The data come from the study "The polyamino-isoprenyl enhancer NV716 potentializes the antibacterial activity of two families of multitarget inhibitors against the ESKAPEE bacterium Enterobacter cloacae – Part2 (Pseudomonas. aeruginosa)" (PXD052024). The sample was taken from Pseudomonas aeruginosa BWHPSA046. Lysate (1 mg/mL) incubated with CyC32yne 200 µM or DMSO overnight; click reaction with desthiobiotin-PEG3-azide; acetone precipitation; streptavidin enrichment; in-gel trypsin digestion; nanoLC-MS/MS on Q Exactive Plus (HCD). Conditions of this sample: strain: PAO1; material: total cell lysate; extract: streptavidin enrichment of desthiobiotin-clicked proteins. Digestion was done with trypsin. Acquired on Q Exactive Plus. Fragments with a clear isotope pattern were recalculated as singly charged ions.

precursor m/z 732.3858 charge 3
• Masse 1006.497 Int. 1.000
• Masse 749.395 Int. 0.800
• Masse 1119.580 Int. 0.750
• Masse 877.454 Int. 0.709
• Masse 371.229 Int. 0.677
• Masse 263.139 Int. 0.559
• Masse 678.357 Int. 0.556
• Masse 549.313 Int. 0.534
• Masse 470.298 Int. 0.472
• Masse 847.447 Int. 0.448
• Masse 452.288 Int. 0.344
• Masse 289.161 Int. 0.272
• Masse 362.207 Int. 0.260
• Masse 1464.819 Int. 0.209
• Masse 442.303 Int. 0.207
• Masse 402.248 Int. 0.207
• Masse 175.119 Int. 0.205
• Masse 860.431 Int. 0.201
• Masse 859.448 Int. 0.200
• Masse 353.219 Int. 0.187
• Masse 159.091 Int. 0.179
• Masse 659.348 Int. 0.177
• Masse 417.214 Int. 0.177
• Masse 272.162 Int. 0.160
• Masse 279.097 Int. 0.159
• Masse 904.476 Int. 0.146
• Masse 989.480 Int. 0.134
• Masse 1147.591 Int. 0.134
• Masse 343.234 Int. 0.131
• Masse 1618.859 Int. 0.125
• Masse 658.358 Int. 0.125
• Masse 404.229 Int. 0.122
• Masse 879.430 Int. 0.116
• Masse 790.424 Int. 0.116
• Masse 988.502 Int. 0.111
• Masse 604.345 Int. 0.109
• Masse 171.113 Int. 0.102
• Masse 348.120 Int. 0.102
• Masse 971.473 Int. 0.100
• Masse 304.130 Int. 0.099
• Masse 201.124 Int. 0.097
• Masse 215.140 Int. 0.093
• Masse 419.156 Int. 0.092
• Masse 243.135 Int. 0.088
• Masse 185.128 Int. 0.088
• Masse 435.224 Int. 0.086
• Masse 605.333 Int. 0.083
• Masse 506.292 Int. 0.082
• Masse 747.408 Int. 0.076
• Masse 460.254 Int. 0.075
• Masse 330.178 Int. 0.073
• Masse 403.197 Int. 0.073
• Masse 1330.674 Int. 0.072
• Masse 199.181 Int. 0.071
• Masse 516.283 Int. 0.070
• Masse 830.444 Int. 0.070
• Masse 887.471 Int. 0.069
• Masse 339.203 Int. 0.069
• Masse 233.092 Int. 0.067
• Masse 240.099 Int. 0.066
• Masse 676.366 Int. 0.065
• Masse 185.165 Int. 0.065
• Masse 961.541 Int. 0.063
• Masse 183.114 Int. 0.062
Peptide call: LGYTVAAATGK(+43.01)LEQAEFLNR - 0.90
PTMs: carbamylation on K11; Elemental formula: C97H155N27O31; Precursor error: -1.2 ppm; Share of listed intensity explained: 53%; Backbone bonds with an ion: 14 of 19
Fragment assignments: 171.113: b2+; 175.119: y1+; 183.114: internal TV-H2O; 201.124: internal TV; 215.140: internal LE-CO; 243.135: internal LE; 272.162: internal TVA; 289.161: y2+; 330.178: internal TGK(+43.01); 402.248: y3+; 417.214: b4-H2O+; 435.224: b4+; 516.283: b5-H2O+; 549.313: y4+; 605.333: b6+; 658.358: b7-H2O+; 676.366: b7+; 678.357: y5+; 747.408: b8+; 749.395: y6+; 830.444: b9-H2O+; 859.448: y7-H2O+; 860.431: y7-NH3+; 877.454: y7+; 887.471: b10-H2O+; 1006.497: y8+; 1119.580: y9+; 1330.674: y11-NH3+